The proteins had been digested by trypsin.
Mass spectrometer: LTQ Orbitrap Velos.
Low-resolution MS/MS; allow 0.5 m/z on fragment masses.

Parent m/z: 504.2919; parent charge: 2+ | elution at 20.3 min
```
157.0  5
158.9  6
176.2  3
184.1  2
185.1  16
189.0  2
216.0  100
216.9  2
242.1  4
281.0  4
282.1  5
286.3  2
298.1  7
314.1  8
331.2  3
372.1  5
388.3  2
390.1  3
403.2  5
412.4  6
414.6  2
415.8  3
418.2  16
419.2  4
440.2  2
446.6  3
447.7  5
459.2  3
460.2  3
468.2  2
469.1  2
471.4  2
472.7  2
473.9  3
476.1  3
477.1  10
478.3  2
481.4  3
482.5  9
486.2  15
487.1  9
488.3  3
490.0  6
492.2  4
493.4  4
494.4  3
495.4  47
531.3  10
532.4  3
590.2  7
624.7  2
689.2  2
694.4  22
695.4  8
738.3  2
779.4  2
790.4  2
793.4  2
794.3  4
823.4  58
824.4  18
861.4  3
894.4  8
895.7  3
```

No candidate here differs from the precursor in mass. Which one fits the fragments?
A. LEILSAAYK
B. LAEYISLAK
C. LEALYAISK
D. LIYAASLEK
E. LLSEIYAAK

Answer B: LAEYISLAK. How many b and y ions match? 4 for A, 14 for B, 7 for C, 6 for D and 6 for E.

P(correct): 99%
Fragment assignments: 823.4 y7, 495.4 prec-H2O(2+), 694.4 y6, 824.4 y7+i, 185.1 b2, 418.2 y4, 477.1 b4, 531.3 y5, 894.4 y8, 314.1 b3, 695.4 y6+i, 590.2 b5, 157.0 a2, 419.2 y4+i, 532.4 y5+i, 331.2 y3, 861.4 b8, 459.2 b4-H2O, 790.4 b7, 478.3 b4+i